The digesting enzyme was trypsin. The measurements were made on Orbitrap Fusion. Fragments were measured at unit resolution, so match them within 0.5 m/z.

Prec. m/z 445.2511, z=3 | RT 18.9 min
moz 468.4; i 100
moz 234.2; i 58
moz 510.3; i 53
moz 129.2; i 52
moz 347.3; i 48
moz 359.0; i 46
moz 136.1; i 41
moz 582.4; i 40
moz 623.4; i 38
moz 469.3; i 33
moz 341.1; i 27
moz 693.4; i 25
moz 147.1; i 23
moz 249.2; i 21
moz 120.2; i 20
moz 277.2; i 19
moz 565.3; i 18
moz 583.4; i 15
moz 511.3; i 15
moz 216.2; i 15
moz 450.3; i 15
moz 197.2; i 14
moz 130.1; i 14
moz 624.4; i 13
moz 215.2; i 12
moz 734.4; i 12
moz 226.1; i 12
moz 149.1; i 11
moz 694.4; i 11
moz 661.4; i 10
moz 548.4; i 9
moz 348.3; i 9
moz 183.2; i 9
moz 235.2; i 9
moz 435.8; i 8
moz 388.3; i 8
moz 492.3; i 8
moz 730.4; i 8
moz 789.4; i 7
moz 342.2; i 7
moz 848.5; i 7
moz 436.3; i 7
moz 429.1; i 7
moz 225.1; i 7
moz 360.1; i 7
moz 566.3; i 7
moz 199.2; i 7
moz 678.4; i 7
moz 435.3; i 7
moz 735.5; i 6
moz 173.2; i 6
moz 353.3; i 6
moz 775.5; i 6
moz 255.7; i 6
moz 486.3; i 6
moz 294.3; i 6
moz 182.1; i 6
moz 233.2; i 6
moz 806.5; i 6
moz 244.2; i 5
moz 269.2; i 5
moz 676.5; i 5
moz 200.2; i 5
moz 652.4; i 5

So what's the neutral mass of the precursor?
The expression (m/z − 1.00728) × 3 evaluates to 1332.731 Da.

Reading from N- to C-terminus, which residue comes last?
K, lysine.

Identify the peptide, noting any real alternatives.
ELKDPQLYLSK
Probability correct: 99%
Could also be: n/a

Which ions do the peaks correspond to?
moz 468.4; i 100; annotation b4-H2O
moz 234.2; i 58; annotation y2
moz 510.3; i 53; annotation y4
moz 129.2; i 52; annotation y1-H2O
moz 347.3; i 48; annotation y3
moz 359.0; i 46; annotation unknown
moz 136.1; i 41; annotation Y immonium
moz 582.4; i 40; annotation unknown
moz 623.4; i 38; annotation y5
moz 469.3; i 33; annotation b4-H2O M+1
moz 341.1; i 27; annotation unknown
moz 693.4; i 25; annotation b6-H2O
moz 147.1; i 23; annotation y1
moz 249.2; i 21; annotation unknown
moz 120.2; i 20; annotation unknown
moz 277.2; i 19; annotation unknown
moz 565.3; i 18; annotation b5-H2O
moz 583.4; i 15; annotation unknown
moz 511.3; i 15; annotation y4 M+1
moz 216.2; i 15; annotation y2-H2O
moz 450.3; i 15; annotation unknown
moz 197.2; i 14; annotation unknown
moz 130.1; i 14; annotation unknown
moz 624.4; i 13; annotation y5 M+1
moz 215.2; i 12; annotation a2
moz 734.4; i 12; annotation y6-NH3
moz 226.1; i 12; annotation unknown
moz 149.1; i 11; annotation unknown
moz 694.4; i 11; annotation b6-H2O M+1
moz 661.4; i 10; annotation unknown
moz 548.4; i 9; annotation unknown
moz 348.3; i 9; annotation unknown
moz 183.2; i 9; annotation unknown
moz 235.2; i 9; annotation unknown
moz 435.8; i 8; annotation unknown
moz 388.3; i 8; annotation unknown
moz 492.3; i 8; annotation y4-H2O
moz 730.4; i 8; annotation unknown
moz 789.4; i 7; annotation unknown
moz 342.2; i 7; annotation unknown
moz 848.5; i 7; annotation y7
moz 436.3; i 7; annotation unknown
moz 429.1; i 7; annotation unknown
moz 225.1; i 7; annotation b2-H2O
moz 360.1; i 7; annotation unknown
moz 566.3; i 7; annotation unknown
moz 199.2; i 7; annotation unknown
moz 678.4; i 7; annotation unknown
moz 435.3; i 7; annotation unknown
moz 735.5; i 6; annotation y6-NH3 M+1
moz 173.2; i 6; annotation unknown
moz 353.3; i 6; annotation b3-H2O
moz 775.5; i 6; annotation unknown
moz 255.7; i 6; annotation y4²⁺
moz 486.3; i 6; annotation b4
moz 294.3; i 6; annotation unknown
moz 182.1; i 6; annotation unknown
moz 233.2; i 6; annotation unknown
moz 806.5; i 6; annotation b7-H2O
moz 244.2; i 5; annotation unknown
moz 269.2; i 5; annotation unknown
moz 676.5; i 5; annotation unknown
moz 200.2; i 5; annotation unknown
moz 652.4; i 5; annotation unknown

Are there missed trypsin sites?
The missed-cleavage count is 1, with no cut after K3.

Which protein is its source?
Uncharacterized protein (Nmar_1367, A9A2M4), residues 385 to 395.

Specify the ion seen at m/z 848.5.
For m/z 848.5, the assignment is y7: the last 7 residues (PQLYLSK), charge 1+.

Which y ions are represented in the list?
y1, y2, y3, y4, y5 and y7.